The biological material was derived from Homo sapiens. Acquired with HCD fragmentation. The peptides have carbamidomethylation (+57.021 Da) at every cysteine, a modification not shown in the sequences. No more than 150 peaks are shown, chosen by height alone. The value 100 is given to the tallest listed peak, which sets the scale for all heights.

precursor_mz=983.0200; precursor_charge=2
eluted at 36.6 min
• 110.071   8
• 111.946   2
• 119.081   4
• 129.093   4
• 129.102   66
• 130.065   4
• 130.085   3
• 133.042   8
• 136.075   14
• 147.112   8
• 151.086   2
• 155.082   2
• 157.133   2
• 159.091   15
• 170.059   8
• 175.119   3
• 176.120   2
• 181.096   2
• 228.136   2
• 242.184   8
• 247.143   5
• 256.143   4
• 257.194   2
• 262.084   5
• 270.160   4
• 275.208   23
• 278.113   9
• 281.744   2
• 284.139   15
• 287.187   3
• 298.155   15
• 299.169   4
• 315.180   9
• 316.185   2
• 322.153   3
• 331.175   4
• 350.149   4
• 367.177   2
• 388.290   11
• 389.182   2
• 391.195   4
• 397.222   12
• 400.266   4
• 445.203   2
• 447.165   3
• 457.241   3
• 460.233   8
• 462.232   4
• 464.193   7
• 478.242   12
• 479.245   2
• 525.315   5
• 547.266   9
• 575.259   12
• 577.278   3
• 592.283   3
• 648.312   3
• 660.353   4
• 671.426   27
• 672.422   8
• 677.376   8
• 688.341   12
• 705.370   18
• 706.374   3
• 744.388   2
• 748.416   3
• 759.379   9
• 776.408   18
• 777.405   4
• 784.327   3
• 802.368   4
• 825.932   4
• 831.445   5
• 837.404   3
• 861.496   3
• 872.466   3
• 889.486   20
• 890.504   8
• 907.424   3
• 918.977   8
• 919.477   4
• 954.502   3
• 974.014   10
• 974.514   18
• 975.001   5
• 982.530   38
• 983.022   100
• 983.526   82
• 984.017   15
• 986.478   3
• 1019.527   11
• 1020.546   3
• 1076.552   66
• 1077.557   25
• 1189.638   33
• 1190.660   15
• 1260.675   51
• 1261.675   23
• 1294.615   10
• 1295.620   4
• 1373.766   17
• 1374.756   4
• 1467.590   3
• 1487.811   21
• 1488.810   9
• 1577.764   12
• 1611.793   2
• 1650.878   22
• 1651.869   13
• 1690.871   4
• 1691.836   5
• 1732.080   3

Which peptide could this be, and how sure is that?
KWYNLAIGSTCPWLKK [0.99]

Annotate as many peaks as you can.
983.022 precursor²⁺; 983.526 precursor²⁺ 13C; 129.102 y(1)-H2O; 1076.552 y(9); 1260.675 y(11); 1189.638 y(10); 671.426 y(5); 1077.557 y(9) 13C; 1261.675 y(11) 13C; 275.208 y(2); 1650.878 y(14); 1487.811 y(13); 889.486 b(7); 974.514 precursor-NH3²⁺; 776.408 b(6); 705.370 b(5); 1373.766 y(12); 298.155 b(2)-NH3; 159.091 immonium W; 284.139 internal-PW; 136.075 immonium Y; 1651.869 y(14) 13C; 1577.764 b(13); 688.341 b(5)-NH3; 478.242 b(3); 575.259 b(4)-NH3; 397.222 internal-PWL; 388.290 y(3); 1019.527 y(8); 1294.615 b(11); 974.014 precursor-H2O²⁺; 315.180 b(2); 759.379 b(6)-NH3; 278.113 internal-YN; 1488.810 y(13) 13C; 677.376 a(5); 918.977 y(15)²⁺; 242.184 internal-LK; 460.233 b(3)-H2O; 133.042 immonium C(cam); 147.112 y(1); 464.193 internal-WYN; 262.084 internal-TC; 525.315 internal-PWLK; 831.445 y(6); 391.195 internal-YNL; 256.143 internal-PW-CO; 462.232 internal-YNLA; 919.477 y(15)²⁺ 13C; 825.932 y(14)²⁺; 1295.620 b(11) 13C; 299.169 internal-NLA; 350.149 internal-WY; 1690.871 b(14); 777.405 b(6) 13C; 861.496 a(7); 872.466 b(7)-NH3; 577.278 internal-WYNL; 130.085 y(1)-NH3; 287.187 a(2); 322.153 internal-WY-CO; 706.374 b(5) 13C; 592.283 b(4); 837.404 b(14)-NH3²⁺; 748.416 a(6); 479.245 b(3) 13C; 316.185 b(2) 13C; 257.194 y(2)-H2O

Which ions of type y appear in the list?
y1, y2, y3, y5, y6, y8, y9, y10, y11, y12, y13, y14 and y15.

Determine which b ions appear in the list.
b2, b3, b4, b5, b6, b7, b11, b13 and b14.